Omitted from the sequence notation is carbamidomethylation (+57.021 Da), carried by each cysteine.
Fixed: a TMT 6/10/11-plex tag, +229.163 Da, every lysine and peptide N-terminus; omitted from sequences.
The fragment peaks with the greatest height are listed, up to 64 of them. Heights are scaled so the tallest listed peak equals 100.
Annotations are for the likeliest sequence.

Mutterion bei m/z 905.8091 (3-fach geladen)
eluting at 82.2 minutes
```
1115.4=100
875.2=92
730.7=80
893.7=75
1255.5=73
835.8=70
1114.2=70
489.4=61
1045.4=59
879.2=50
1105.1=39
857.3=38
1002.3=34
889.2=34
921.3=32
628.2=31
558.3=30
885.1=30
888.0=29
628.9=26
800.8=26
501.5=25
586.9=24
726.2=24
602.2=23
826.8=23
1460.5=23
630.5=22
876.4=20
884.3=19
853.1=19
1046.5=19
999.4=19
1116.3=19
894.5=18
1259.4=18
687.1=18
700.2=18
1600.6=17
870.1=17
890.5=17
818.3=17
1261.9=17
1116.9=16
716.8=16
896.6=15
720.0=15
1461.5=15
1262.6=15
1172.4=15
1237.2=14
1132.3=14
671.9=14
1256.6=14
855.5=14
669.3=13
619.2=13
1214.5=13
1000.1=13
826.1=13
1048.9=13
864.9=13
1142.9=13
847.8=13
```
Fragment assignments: 602.2 (y6+), 628.2 (y13++), 671.9 (y14++), 687.1 (b15++), 700.2 (y15++ or y7-NH3+), 730.7 (b16++), 800.8 (y18++), 818.3 (y8+ or b8+), 826.8 (b18-H2O++), 835.8 (b18++), 857.3 (y19++), 875.2 (y9+), 876.4 (y9+ isotope), 889.2 (b9+), 921.3 (b20++), 1000.1 (b22++), 1002.3 (b10+), 1045.4 (y11+), 1046.5 (y11+ isotope), 1105.1 (b24-H2O++), 1114.2 (b24++), 1115.4 (b11+), 1116.3 (b11+ isotope), 1142.9 (y26++ or b25++), 1172.4 (b12+), 1214.5 (b27++), 1255.5 (y13+), 1256.6 (y13+ isotope), 1259.4 (b13+), 1460.5 (b16+), 1461.5 (b16+ isotope), 1600.6 (y18+)
Candidates, best first:
  GGSSGGEGALIGSGGSPLGLGTDIGGSIR [firm]
Calculated monoisotopic mass: 2714.4038 Da; Source protein: Fatty-acid amide hydrolase 1 (Faah, O08914); Position in protein: 215-243; Neutral mass: 2714.405 Da

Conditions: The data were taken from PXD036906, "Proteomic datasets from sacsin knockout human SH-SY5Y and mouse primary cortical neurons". The sample was taken from Mus musculus. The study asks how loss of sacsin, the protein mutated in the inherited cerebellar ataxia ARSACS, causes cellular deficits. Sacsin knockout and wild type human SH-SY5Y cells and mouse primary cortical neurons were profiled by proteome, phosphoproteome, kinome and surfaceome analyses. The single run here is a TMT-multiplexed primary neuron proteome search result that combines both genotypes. Proteolysis was carried out with trypsin. Precursor fragmentation: CID. Fragment masses are of low resolution, good to about 0.5 m/z.